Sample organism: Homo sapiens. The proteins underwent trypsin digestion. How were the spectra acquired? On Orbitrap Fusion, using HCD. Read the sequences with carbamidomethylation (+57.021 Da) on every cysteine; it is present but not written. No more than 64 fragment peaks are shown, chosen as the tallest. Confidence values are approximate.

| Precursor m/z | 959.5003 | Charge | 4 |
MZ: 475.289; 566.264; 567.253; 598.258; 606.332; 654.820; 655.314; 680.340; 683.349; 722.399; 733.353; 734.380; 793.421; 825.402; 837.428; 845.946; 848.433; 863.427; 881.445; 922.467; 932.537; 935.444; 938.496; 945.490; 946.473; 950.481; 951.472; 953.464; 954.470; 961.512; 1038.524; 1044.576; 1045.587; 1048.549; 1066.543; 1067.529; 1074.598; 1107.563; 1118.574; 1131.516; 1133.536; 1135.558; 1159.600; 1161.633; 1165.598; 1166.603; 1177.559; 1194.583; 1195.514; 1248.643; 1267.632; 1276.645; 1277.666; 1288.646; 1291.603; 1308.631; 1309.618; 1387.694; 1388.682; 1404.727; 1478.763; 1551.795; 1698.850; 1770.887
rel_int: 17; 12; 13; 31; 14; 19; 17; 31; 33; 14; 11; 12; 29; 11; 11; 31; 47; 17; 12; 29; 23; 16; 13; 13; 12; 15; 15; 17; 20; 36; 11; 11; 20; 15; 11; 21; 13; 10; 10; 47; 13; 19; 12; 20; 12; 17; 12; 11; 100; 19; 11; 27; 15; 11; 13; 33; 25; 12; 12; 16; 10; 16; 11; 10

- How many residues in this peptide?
  Residues: 34.

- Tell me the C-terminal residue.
  Residue: lysine (K).

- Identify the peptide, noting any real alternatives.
  HAQTEIIEGTNNPIFLSSIAFFQDSLINQMTQVK
Probability: 0.99

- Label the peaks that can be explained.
  475.289 is y4; 606.332 is y5; 734.380 is y6; 848.433 is y7; 961.512 is y8; 1074.598 is y9; 1161.633 is y10; 1276.645 is y11; 1404.727 is y12; 1551.795 is y13; 1698.850 is y14; 567.253 is b5; 680.340 is b6; 793.421 is b7; 922.467 is b8; 1194.583 is b11; 1308.631 is b12; 654.820 is b12²⁺; 1387.694 is y12-NH3; 1177.559 is b11-NH3; 1291.603 is b12-NH3; 881.445 is b16-NH3²⁺

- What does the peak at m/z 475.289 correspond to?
  Peak at m/z 475.289, assigned y4: the last 4 residues (TQVK), charge 1+.

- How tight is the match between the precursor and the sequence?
  Error +11.0 ppm vs. calculated m/z 959.4897.

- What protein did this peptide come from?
  Inositol polyphosphate-4-phosphatase type I A (INPP4A, Q96PE3), residues 83 to 116.